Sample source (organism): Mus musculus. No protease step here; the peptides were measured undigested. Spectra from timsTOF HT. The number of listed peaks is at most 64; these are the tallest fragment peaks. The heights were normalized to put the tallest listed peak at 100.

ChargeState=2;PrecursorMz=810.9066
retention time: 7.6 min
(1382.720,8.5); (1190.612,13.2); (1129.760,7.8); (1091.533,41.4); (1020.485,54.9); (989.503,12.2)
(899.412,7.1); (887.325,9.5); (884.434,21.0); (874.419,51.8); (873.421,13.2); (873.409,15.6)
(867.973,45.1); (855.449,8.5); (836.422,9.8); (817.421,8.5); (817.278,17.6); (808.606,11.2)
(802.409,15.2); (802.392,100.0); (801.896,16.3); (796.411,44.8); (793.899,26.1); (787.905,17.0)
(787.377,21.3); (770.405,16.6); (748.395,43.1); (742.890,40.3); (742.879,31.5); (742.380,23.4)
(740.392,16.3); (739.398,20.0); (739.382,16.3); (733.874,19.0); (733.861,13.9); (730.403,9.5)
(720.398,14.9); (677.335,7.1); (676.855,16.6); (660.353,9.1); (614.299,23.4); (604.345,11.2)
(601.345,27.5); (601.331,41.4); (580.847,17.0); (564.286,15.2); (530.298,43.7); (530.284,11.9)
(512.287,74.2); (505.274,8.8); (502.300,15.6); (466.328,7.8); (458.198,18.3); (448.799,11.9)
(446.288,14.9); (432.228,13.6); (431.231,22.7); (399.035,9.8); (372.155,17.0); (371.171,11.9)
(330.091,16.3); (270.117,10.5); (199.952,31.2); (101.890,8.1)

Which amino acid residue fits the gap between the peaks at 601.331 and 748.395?
gap=147.064; residue=phenylalanine (F); residue mass=147.068

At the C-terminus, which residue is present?
Histidine, i.e. H.

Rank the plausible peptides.
1) SGSAKVAFSATRSTNH: 0.99

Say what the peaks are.
| m/z | ion |
|---|---|
| 270.12 | y2+ |
| 371.17 | y3+ |
| 458.20 | y4+ |
| 614.30 | y5+ |
| 873.42 | y8+ |
| 1020.49 | y9+ |
| 1091.53 | y10+ |
| 1190.61 | y11+ |
| 431.23 | b5+ |
| 530.30 | b6+ |
| 601.33 | b7+ |
| 748.40 | b8+ |
| 512.29 | b6-H2O+ |
| 817.42 | b9-H2O+ |
| 989.50 | b11-H2O+ |
| 502.30 | a6+ |
| 801.90 | precursor-H2O++ |
| 802.39 | precursor-NH3++ |

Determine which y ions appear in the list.
y2, y3, y4, y5, y8, y9, y10 and y11.

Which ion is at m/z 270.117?
The signal at m/z 270.117 is annotated y2+: the last 2 residues (NH), charge 1+.

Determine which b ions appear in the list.
b5, b6, b7 and b8.

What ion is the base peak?
Peak m/z 802.392 -> precursor-NH3++: the whole peptide after loss of ammonia.